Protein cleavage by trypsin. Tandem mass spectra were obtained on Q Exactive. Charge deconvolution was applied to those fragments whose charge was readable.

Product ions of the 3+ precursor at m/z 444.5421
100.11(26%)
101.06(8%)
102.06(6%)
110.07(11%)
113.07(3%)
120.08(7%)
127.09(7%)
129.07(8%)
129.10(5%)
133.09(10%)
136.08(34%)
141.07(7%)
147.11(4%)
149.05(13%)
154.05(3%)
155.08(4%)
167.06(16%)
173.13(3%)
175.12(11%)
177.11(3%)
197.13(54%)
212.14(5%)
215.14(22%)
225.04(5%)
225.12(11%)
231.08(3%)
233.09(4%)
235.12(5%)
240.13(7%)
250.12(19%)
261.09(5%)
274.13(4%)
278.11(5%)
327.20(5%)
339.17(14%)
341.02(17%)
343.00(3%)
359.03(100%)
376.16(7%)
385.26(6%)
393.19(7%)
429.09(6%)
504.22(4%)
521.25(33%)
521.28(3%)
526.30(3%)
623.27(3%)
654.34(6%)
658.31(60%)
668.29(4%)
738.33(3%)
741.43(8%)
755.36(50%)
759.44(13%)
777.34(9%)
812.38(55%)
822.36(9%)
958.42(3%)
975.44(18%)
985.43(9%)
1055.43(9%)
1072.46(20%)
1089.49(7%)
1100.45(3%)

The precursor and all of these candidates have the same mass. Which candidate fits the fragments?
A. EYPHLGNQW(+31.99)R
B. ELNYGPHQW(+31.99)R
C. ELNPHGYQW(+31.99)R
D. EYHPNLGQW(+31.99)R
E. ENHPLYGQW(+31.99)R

Answer: B

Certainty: 90%
Marked peaks: y4 (658.31), y6 (812.38), y5 (755.36), immonium Y (136.08), y3 (521.25), a2 (215.14), y8-NH3 (1072.46), internal NY-CO (250.12), y7 (975.44), b3-H2O (339.17), immonium H (110.07), b2-H2O (225.12), y1 (175.12), y2 (393.19), y8 (1089.49), internal GP-CO (127.09), y2-NH3 (376.16), a1 (102.06), internal NY (278.11), internal PH (235.12), internal GP (155.08), y3-NH3 (504.22), y5-NH3 (738.33), y7-NH3 (958.42)